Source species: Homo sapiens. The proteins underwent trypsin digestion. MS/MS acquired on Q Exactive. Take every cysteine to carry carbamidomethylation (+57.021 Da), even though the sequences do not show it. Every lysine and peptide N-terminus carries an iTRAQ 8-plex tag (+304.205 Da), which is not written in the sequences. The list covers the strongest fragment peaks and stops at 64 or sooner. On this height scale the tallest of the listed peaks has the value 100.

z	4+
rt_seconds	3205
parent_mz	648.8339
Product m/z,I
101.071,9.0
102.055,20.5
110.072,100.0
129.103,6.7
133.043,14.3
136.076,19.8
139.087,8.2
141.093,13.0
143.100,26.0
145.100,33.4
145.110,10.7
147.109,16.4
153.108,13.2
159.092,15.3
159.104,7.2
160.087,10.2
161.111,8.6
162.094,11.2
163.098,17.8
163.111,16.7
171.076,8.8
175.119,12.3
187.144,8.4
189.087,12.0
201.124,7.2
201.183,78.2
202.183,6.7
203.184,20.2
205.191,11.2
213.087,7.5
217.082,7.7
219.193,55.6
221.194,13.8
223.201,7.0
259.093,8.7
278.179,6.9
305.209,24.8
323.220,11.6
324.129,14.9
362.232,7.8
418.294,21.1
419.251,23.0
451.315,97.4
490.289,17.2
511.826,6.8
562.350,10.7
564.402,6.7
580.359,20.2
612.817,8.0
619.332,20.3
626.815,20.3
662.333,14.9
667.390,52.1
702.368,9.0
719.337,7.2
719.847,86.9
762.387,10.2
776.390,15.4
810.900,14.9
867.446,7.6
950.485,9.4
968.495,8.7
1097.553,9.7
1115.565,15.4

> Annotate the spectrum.
y1 451.32
y2 580.36
y3 667.39
b1 419.25
b2 490.29
b3 619.33
b5 867.45
b6 968.50
b7 1115.57
b8^2 626.82
b9^2 662.33
b10^2 719.85
b11^2 776.39
y2-H2O 562.35
b4-H2O 702.37
b6-H2O 950.49
b7-H2O 1097.55
int(SE-CO) 189.09
int(LS) 201.12
int(SE) 217.08
int(HAD) 324.13
immonium E 102.06
immonium H 110.07
immonium C(cam) 133.04
cleaved tag 305.21

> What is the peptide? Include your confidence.
NAETFTFHADICTLSEK (99%)

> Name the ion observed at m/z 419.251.
m/z 419.251, ion b1, the first residue (N), charge 1+.

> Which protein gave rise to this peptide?
Albumin (ALB, P02768), residues 527 to 543.

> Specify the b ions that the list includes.
b1, b2, b3, b5, b6, b7, b8, b9, b10 and b11.

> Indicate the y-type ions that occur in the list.
y1, y2 and y3.